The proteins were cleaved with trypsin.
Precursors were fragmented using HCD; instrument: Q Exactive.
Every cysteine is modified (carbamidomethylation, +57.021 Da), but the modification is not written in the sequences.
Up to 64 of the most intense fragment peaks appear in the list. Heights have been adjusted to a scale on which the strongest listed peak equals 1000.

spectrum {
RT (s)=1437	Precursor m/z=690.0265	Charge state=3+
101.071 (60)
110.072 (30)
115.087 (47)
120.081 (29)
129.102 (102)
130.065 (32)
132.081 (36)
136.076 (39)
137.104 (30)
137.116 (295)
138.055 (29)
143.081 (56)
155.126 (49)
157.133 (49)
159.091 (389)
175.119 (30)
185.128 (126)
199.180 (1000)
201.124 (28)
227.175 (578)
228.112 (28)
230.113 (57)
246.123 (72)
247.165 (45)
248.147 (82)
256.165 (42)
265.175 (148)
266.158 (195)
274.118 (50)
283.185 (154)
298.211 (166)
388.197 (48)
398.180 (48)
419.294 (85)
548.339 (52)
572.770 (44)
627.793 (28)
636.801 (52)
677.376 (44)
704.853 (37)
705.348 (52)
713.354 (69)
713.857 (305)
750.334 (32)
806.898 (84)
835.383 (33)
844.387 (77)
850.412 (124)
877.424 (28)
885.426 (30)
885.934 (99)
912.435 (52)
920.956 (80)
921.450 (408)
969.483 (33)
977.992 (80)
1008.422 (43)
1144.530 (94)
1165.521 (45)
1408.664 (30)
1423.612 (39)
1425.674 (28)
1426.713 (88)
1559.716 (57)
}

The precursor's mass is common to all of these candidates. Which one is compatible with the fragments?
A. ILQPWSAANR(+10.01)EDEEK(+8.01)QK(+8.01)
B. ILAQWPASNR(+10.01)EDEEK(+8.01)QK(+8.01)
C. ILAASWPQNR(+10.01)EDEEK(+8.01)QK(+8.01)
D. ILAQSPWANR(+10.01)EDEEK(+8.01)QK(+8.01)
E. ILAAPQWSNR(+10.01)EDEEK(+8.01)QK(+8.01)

C, i.e. ILAASWPQNR(+10.01)EDEEK(+8.01)QK(+8.01). Matching b and y ions: 8 for A, 10 for B, 14 for C, 10 for D and 11 for E.

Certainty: very strong, 99%
Fragment matches:
mz,ion
101.071,imm Q
115.087,AA-CO internal
137.116,y1-H2O
143.081,AA internal
155.126,y1
157.133,LA-CO internal
159.091,imm W
185.128,LA internal
199.180,a2
227.175,b2
230.113,AAS internal
246.123,SW-CO internal
256.165,LAA internal
265.175,y2-H2O
266.158,y2-NH3
274.118,SW internal
283.185,y2
298.211,b3
388.197,y6-NH3++
419.294,y3
548.339,y4
677.376,y5
704.853,y11-H2O++
705.348,y11-NH3++
713.857,y11++
750.334,PQNR(+10.01)ED internal
806.898,y12++
850.412,y13++
877.424,y14-NH3++
885.934,y14++
921.450,y7
969.483,y16-NH3++
977.992,y16++
1426.713,y11